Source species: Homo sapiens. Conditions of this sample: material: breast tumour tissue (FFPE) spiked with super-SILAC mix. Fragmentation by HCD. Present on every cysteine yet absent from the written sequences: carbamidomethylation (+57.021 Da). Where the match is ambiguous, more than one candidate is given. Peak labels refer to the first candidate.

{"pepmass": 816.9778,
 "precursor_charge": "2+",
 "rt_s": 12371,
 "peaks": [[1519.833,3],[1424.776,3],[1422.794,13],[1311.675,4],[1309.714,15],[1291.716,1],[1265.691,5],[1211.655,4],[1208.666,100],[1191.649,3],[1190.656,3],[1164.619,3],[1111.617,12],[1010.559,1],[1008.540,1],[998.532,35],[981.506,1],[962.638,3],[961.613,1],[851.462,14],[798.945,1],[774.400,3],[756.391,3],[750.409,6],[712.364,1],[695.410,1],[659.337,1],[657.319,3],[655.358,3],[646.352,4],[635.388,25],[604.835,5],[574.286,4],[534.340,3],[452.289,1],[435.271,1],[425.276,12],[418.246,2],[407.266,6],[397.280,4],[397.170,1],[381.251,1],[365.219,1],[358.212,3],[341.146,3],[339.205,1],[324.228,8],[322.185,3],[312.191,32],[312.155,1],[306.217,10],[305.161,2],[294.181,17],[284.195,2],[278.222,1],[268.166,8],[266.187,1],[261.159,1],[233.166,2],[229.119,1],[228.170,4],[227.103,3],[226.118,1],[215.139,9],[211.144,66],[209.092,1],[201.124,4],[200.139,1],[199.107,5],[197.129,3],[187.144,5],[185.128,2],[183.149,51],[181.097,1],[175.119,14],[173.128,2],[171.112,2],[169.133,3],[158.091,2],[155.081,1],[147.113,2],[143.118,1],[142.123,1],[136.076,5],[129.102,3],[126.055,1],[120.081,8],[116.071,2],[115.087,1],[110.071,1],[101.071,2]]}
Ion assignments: 175.119 y1 +R, 322.185 y2 +F, 435.271 y3 +I, 534.340 y4 +V, 635.388 y5 +T, 750.409 y6 +D, 851.462 y7 +T, 998.532 y8 +F, 1111.617 y9 +I, 1208.666 y10 +P, 604.835 y10 2+, 1309.714 y11 +T, 655.358 y11 2+, 1422.794 y12 +L, 1519.833 y13 +P, 211.144 b2 +IP, 324.228 b3 +L, 425.276 b4 +T, 158.091 y1-NH3, 305.161 y2-NH3, 418.246 y3-NH3, 981.506 y8-NH3, 1190.656 y10-H2O, 1191.649 y10-NH3, 1291.716 y11-H2O, 646.352 y11-H2O 2+, 306.217 b3-H2O, 407.266 b4-H2O, 183.149 a2, 397.280 a4, 171.112 int TP-CO, 173.128 int TV-CO, 181.097 int TP-H2O, 187.144 int LT-CO, 197.129 int LT-H2O, 199.107 int TP, 201.124 int TV, 215.139 int LT, 233.166 int IF-CO, 261.159 int IF, 294.181 int PLT-H2O, 312.191 int PLT, 358.212 int PIF, 574.286 int PIFTD, 120.081 immonium F
Match: IPLTPIFTDTVIFR (99%)
Calculated mass: 1631.9287 Da; Precursor mass error: +7.6 ppm; Backbone bonds with an ion: 13 of 13; Taxon: Homo sapiens; Neutral mass: 1631.941 Da; Residues whose order the peaks leave open: none